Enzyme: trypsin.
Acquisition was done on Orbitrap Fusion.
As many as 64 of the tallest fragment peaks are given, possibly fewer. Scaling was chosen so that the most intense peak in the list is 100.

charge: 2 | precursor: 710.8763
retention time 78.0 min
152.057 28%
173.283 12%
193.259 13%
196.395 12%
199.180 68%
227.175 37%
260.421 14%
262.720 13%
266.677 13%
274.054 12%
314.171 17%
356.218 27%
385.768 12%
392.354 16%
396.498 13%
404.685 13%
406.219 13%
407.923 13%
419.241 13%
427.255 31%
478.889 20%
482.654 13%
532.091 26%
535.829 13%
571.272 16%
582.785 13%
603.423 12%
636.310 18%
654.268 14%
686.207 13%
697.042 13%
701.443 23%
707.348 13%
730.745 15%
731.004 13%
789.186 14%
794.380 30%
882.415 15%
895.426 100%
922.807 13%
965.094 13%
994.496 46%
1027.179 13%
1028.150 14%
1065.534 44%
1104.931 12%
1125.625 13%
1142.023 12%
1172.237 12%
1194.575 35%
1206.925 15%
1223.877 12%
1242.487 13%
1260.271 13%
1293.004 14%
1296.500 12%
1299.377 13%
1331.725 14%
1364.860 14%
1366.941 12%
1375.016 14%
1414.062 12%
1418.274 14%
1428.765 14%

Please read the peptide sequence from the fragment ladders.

For precursor m/z 710.8763 and charge 2+: neutral mass 1419.738 Da.

y series read C-terminus first; origin at water plus a proton (19.018):
y? 636.310: +617.292 = a gap (residues unknown)
y? 707.348: +71.038 = A
y? 794.380: +87.032 = S
y? 895.426: +101.046 = T
y? 994.496: +99.070 = V
y? 1065.534: +71.038 = A
y? 1194.575: +129.041 = E
Gap between the last y ion and the whole peptide (MH+): 226.17 = possibly L/I + L/I

b ions in order from the N-terminus, measured from a proton (1.007):
b2 227.175: +226.168 = possibly L/I + L/I
b3 356.218: +129.043 = E
b4 427.255: +71.037 = A

Partial sequence: [226.168]EAVTSA[617.292].

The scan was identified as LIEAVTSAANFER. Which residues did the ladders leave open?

Gap 226.168 -> LI (226.168)
Gap 617.292 -> ANFER (617.292)
Peptide mass: 1419.736 Da (calculated).

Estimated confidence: firm
Annotated peaks:
199.180: a2
227.175: b2
314.171: internal IEA
356.218: b3
427.255: b4
636.310: y5
707.348: y6
794.380: y7
895.426: y8
994.496: y9
1065.534: y10
1194.575: y11